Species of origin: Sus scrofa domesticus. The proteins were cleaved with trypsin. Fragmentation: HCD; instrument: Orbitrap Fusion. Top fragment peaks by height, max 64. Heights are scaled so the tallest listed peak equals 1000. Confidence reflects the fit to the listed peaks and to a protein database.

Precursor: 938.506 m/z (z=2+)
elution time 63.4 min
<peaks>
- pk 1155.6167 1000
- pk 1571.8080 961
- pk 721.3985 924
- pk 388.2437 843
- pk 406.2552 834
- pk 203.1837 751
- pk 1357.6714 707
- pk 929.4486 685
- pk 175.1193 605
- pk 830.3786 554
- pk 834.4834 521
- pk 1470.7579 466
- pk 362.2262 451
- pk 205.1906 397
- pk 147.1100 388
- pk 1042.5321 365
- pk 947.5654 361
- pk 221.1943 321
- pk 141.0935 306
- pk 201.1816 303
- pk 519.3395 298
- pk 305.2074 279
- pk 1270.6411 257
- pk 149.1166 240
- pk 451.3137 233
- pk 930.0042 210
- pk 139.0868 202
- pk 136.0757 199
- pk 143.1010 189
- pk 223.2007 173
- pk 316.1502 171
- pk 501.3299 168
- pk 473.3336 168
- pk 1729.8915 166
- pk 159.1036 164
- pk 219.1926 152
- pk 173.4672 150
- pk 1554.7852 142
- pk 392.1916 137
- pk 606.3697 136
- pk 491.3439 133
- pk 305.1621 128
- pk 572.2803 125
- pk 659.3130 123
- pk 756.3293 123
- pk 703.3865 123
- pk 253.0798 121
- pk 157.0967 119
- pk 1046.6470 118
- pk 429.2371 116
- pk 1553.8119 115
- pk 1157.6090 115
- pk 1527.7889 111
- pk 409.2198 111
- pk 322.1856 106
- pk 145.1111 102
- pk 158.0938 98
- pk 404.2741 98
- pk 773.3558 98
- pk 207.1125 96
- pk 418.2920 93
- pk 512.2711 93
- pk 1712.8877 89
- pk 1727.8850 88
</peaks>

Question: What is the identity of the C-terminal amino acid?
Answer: Arginine, i.e. R.

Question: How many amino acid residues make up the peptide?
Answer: 14 residues in total.

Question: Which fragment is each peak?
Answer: 175.1193 -> y1 +R, 322.1856 -> y2 +F, 409.2198 -> y3 +S, 572.2803 -> y4 +Y, 659.3130 -> y5 +S, 773.3558 -> y6 +N, 830.3786 -> y7 +G, 929.4486 -> y8 +V, 1042.5321 -> y9 +I, 1155.6167 -> y10 +L, 1270.6411 -> y11 +D, 1357.6714 -> y12 +S, 1470.7579 -> y13 +I, 406.2552 -> b1 +[iTRAQ8plex]-T, 519.3395 -> b2 +I, 606.3697 -> b3 +S, 721.3985 -> b4 +D, 834.4834 -> b5 +L, 947.5654 -> b6 +I, 1046.6470 -> b7 +V, 158.0938 -> y1-NH3, 305.1621 -> y2-NH3, 392.1916 -> y3-NH3, 756.3293 -> y6-NH3, 501.3299 -> b2-H2O, 703.3865 -> b4-H2O, 491.3439 -> a2, 930.0042 -> prec-NH3²⁺, 157.0967 -> internal-VG, 316.1502 -> internal-ISD, 136.0757 -> imm(Y)

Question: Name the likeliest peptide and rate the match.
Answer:
1. [iTRAQ8plex]-TISDLIVGNSYSFR: 99%